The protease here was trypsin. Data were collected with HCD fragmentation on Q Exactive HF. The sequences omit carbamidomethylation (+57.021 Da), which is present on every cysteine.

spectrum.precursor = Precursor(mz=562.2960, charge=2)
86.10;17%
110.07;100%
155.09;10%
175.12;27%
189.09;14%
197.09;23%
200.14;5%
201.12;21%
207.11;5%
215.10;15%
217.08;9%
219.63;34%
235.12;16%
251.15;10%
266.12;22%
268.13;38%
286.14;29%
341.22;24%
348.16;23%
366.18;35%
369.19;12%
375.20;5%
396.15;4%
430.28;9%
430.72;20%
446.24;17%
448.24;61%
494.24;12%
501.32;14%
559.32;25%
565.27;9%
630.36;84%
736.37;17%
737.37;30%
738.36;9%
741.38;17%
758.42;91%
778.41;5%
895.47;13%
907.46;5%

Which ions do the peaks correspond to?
{"y1 +R": 175.12, "y3 +AE": 375.20, "y4 +A": 446.24, "y5 +L": 559.32, "y6 +A": 630.36, "y7 +Q": 758.42, "y8 +H": 895.47, "y8++": 448.24, "b3 +DIH": 366.18, "b4 +Q": 494.24, "b5 +A": 565.27, "y7-NH3": 741.38, "b3-H2O": 348.16, "a2": 201.12, "int IH": 251.15, "int HQ": 266.12, "imm L/I": 86.10, "imm H": 110.07}

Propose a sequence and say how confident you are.
* DIHQALAAER 0.99

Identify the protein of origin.
Dynamin (shi, P27619), residues 242 to 251; the same sequence is also encoded elsewhere (other genes: 1).